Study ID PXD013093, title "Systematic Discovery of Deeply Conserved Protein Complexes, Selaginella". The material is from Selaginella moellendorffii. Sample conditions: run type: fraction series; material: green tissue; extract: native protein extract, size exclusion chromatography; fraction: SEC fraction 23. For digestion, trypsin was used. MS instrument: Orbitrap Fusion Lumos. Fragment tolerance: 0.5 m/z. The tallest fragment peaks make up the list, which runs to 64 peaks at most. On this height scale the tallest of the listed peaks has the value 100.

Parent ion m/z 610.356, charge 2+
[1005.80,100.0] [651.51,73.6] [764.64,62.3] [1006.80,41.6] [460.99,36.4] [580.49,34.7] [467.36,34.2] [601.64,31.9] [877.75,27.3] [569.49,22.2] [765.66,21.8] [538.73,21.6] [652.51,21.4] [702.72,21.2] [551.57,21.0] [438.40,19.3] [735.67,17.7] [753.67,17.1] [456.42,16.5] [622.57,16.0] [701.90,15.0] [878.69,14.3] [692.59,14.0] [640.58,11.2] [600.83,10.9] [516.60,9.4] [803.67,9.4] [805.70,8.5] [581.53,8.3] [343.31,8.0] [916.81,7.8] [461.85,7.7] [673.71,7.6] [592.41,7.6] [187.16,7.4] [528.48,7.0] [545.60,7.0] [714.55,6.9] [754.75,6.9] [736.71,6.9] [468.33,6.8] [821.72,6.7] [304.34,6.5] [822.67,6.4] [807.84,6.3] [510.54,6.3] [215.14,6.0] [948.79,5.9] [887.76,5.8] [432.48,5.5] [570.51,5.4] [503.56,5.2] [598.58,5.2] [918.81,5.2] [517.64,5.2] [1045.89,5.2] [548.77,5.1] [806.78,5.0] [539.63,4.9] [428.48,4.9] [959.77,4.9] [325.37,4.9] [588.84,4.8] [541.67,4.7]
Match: TIGALIALYER (prob. 99%)
Order not shown by the fragments: T1-I2
Fragment annotation:
304.34 → y2
325.37 → b4-H2O
343.31 → b4
428.48 → a5
438.40 → b5-H2O
456.42 → b5
467.36 → y3
468.33 → y3 M+1
503.56 → y9(2+)
569.49 → b6
570.51 → b6 M+1
580.49 → y4
581.53 → y4 M+1
601.64 → precursor-H2O(2+)
622.57 → b7-H2O
640.58 → b7
651.51 → y5
652.51 → y5 M+1
735.67 → b8-H2O
736.71 → b8-H2O M+1
753.67 → b8
754.75 → b8 M+1
764.64 → y6
765.66 → y6 M+1
877.75 → y7
878.69 → y7 M+1
916.81 → b9
948.79 → y8
1005.80 → y9
1006.80 → y9 M+1
1045.89 → b10